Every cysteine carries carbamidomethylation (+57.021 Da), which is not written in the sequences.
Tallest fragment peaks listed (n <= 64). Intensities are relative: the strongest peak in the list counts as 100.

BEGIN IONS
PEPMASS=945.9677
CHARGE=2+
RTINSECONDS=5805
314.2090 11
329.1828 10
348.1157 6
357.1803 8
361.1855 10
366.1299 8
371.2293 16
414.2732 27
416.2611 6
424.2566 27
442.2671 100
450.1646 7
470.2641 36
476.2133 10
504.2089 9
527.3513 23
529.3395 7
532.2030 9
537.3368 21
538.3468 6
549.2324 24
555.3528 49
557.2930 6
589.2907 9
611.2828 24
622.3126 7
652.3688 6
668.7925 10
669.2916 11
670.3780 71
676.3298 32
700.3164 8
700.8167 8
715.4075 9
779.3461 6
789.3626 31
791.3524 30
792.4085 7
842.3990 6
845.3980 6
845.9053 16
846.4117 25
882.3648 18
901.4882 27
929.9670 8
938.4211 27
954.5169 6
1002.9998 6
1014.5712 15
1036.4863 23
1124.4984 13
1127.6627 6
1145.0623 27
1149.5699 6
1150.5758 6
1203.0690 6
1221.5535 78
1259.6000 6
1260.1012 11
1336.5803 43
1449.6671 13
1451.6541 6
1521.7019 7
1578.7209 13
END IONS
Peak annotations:
442.27 b5
1221.55 y10
670.38 b7
555.35 b6
1336.58 y11
676.33 y6
789.36 y14++
791.35 y7
938.42 y8
414.27 a5
424.26 b5-H2O
846.41 y15++ isotope
611.28 y10++
537.34 b6-H2O
371.23 b4
845.91 y15++
1449.67 y12
1124.50 y9
314.21 b3
669.29 y11++ isotope
361.19 y3
668.79 y11++
476.21 y4
589.29 y5
357.18 GAID internal
652.37 b7-H2O
Rank 1: SLLGAIDPWFDSLDDRA [confident]
Molecular formula: C85H127N21O28
Monoisotopic mass: 1889.9159 Da
Error: +2.6 ppm
Explained intensity: 64%
Bond coverage: 13 of 16
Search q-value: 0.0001
Observed mass: 1889.921 Da
Order taken from the database: S1-L2, D15-A17

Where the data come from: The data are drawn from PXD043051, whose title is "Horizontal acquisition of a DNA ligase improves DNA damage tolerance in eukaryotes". The sample was sourced from Adineta vaga. The sample: material: whole animal soluble protein extract. Digest: trypsin. What were the spectra measured on? timsTOF Pro.